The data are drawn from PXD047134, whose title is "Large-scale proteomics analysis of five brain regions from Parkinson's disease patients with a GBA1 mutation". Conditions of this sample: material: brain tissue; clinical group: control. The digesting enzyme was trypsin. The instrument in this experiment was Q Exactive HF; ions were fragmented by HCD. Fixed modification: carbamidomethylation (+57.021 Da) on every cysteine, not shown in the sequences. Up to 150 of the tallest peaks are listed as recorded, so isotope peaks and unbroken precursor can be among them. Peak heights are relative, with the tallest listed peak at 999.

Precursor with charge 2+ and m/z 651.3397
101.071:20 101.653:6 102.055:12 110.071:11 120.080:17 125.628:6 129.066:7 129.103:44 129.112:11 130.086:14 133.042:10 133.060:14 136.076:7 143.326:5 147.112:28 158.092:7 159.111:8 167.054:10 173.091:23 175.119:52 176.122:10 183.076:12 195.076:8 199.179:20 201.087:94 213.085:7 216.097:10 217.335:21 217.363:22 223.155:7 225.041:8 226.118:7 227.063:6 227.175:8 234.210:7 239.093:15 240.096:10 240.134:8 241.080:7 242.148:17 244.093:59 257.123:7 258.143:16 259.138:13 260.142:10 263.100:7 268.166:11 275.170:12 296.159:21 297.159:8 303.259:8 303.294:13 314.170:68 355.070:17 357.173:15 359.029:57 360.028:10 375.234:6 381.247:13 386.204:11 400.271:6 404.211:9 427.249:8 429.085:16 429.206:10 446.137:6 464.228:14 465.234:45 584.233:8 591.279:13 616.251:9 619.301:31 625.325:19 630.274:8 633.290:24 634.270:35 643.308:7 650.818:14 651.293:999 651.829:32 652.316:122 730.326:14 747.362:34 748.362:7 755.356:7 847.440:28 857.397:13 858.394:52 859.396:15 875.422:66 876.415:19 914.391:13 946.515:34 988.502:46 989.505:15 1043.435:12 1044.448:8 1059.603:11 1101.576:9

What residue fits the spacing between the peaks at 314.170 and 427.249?
With a residue mass of 113.084, leucine or isoleucine (L/I) matches the gap of 113.079.

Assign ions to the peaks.
147.112: y1, 275.170: y2, 404.211: y3, 619.301: y5, 747.362: y6, 875.422: y7, 988.502: y8, 1101.576: y9, 201.087: b2, 314.170: b3, 427.249: b4, 129.103: y1-H2O, 130.086: y1-NH3, 258.143: y2-NH3, 386.204: y3-H2O, 730.326: y6-NH3, 857.397: y7-H2O, 858.394: y7-NH3, 429.206: y7-H2O(2+), 183.076: b2-H2O, 296.159: b3-H2O, 102.055: a1, 173.091: a2, 101.071: immonium Q, 297.159: b3-H2O iso1, 748.362: y6 iso1, 859.396: y7-NH3 iso1, 989.505: y8 iso1

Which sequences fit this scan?
1) EALIQQSQEQK 99%

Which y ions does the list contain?
y1, y2, y3, y5, y6, y7, y8 and y9.

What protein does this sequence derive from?
Coiled-coil domain-containing protein 91 (CCDC91, Q7Z6B0), residues 275 to 285.